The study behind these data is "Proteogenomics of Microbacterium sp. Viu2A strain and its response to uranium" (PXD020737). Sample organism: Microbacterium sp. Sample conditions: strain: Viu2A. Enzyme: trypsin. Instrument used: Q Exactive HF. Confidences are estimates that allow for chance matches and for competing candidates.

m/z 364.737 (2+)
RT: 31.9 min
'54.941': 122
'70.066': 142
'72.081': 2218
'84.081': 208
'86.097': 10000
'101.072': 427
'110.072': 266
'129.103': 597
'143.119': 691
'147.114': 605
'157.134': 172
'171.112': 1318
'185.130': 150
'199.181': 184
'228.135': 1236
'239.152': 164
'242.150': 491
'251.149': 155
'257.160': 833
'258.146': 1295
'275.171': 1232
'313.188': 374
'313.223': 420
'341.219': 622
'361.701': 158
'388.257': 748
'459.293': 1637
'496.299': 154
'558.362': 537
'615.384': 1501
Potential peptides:
1) LGVAIQK | near certain
Chemical formula: C33H61N9O9; Matched intensity: 95%; Observed mass: 727.459 Da; Order taken from the database: none
Peak assignments: {"y1": 147.114, "y2": 275.171, "y3": 388.257, "y4": 459.293, "y5": 558.362, "y6": 615.384, "b2": 171.112, "b4": 341.219, "y1-H2O": 129.103, "y2-H2O": 257.160, "y2-NH3": 258.146, "a2": 143.119, "a4": 313.223, "int(AI-CO)": 157.134, "int(AI)": 185.130, "int(GVA)": 228.135, "int(IQ)": 242.150, "int(AIQ)": 313.188, "imm V": 72.081, "imm K-NH3": 84.081, "imm L/I": 86.097, "imm Q": 101.072}